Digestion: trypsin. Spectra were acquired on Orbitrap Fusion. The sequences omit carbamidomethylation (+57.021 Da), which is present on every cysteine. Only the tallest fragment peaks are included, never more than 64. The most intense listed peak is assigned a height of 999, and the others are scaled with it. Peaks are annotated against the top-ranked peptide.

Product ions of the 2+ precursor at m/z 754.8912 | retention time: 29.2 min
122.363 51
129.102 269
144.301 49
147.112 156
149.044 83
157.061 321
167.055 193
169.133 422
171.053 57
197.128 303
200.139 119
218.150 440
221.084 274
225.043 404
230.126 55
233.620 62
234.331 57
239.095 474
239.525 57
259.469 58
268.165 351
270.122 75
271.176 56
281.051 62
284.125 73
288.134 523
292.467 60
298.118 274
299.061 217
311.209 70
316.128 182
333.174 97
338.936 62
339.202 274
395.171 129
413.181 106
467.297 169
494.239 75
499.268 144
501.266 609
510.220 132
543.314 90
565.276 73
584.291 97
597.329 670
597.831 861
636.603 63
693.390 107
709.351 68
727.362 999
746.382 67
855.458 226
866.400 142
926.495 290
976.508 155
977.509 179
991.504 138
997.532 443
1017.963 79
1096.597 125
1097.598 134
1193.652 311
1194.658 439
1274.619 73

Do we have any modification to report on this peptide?
No, none to report.

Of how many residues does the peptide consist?
Residues: 14.

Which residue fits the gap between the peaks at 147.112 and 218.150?
The residue matching the gap of 71.038 is alanine (A), residue mass 71.037.

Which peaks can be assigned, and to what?
y1-H2O = 129.10 | y1 = 147.11 | int. PV-CO = 169.13 | int. PV = 197.13 | y2-H2O = 200.14 | y2 = 218.15 | int. PVA = 268.17 | int. AAK = 271.18 | int. PAD = 284.13 | a2 = 288.13 | b2-H2O = 298.12 | b2 = 316.13 | y3 = 333.17 | int. PVAA = 339.20 | b3-H2O = 395.17 | b3 = 413.18 | int. PVAAK = 467.30 | b4-H2O = 494.24 | y10++ = 499.27 | y5 = 501.27 | int. PEPAD = 510.22 | b5-H2O = 565.28 | y12++ = 597.33 | y12++ 13C = 597.83 | y7-H2O = 709.35 | y7 = 727.36 | p-NH3++ = 746.38 | y8 = 855.46 | y9 = 926.50 | y10 = 997.53 | y11 = 1096.60 | y11 13C = 1097.60 | y12 = 1193.65 | y12 13C = 1194.66

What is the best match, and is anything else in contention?
1. EWPVAAKPEPADAK: near certain, 99%

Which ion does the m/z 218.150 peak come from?
The peak at m/z 218.150 is the ion y2, which here means the last 2 residues (AK), charge 1+.